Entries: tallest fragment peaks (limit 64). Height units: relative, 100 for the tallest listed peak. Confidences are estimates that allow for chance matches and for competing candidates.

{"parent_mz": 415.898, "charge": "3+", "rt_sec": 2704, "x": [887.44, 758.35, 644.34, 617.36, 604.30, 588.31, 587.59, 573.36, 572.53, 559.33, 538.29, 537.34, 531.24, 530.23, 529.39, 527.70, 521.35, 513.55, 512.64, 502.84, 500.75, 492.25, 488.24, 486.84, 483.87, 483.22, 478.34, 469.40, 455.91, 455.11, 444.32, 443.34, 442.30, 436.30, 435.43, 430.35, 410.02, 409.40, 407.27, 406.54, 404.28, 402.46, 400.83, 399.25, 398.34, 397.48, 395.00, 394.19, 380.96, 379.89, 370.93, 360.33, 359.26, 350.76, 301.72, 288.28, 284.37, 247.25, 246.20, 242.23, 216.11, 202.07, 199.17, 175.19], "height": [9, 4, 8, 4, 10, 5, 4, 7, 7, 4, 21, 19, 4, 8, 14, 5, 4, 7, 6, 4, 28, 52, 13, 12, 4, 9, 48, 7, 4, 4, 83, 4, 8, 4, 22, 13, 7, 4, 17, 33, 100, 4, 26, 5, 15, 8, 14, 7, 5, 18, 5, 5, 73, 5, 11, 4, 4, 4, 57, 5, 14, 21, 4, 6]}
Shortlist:
* KLSLSDNEIAR, probability 99%
Calculated monoisotopic mass: 1244.6725 Da
Explained intensity: 45%
Cleavages seen: 9 of 10
Source protein: Protein lap4 (CGI_10025025, K1QIL3)
Observed mass: 1244.672 Da
Peaks accounted for: 444.32 [b8(2+)], 359.26 [y3], 246.20 [y2], 492.25 [b9-18(2+) or b9-17(2+)], 500.75 [b9(2+)], 435.43 [b8-18(2+)], 379.89 [b7(2+)], 529.39 [b5], 488.24 [y4], 301.72 [y5(2+)], 887.44 [b8], 442.30 [b4], 644.34 [b6], 175.19 [y1], 242.23 [b2], 360.33 [y3 iso1], 502.84 [y9(2+)], 559.33 [y10(2+)], 758.35 [b7]

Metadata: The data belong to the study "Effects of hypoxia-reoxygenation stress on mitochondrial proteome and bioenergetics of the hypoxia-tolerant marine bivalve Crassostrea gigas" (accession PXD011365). The sample is from Magallana gigas. Sample details: material: gill mitochondria; extract: phosphoprotein-enriched mitochondrial proteins. Digest: trypsin. The spectra were recorded with CID fragmentation. Fragment m/z values are accurate only to about 0.5.